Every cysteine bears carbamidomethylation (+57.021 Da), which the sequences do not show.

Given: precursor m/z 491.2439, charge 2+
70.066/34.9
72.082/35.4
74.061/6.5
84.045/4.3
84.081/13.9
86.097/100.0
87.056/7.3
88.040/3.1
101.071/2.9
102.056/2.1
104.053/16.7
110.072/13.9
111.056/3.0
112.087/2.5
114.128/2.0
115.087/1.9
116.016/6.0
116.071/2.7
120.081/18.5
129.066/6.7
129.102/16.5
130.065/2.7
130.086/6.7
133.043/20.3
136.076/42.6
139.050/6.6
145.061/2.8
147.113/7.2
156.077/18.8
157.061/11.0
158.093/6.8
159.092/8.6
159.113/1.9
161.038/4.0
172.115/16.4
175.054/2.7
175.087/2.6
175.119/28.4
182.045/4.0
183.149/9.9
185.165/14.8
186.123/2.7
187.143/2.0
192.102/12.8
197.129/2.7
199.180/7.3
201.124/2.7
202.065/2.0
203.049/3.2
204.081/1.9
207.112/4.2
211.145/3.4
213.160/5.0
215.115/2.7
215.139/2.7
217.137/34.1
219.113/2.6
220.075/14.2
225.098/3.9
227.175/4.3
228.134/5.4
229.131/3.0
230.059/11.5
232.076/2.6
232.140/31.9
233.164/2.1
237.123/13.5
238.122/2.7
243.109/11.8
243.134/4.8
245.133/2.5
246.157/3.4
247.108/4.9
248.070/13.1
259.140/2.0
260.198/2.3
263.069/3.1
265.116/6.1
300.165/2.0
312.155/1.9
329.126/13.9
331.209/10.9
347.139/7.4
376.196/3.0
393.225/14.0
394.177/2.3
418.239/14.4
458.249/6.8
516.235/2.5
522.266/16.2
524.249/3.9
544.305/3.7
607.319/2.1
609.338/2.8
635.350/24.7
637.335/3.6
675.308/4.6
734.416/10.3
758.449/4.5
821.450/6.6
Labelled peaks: 175.12 y1, 246.16 y2, 393.23 y3, 522.27 y4, 635.35 y5, 734.42 y6, 821.45 y7, 248.07 b2, 347.14 b3, 158.09 y1-NH3, 229.13 y2-NH3, 376.20 y3-NH3, 230.06 b2-H2O, 329.13 b3-H2O, 133.04 a1, 220.08 a2, 72.08 imm V, 84.05 imm E-H2O, 86.10 imm L/I, 102.06 imm E, 112.09 imm R-NH3, 120.08 imm F
First choice: CSVLEFAR (confidence 0.70); else CSVIEFAR (confidence 0.30)
Mass alone cannot separate the I and L versions.
Observed mass: 980.473 Da

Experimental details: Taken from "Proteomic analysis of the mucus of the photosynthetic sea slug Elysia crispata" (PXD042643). Source species: Elysia crispata. Mucus extracted in Tris/urea/SDS buffer, reduced, alkylated, acetone-precipitated; SDS-PAGE, in-gel trypsin digestion; nanoLC (EASY-Spray C18, 120 min gradient) on Q Exactive Orbitrap MS/MS. Experimental condition: material: mucus; time: adult. Digested with trypsin. The mass spectrometer used was Q Exactive, with HCD as the fragmentation method.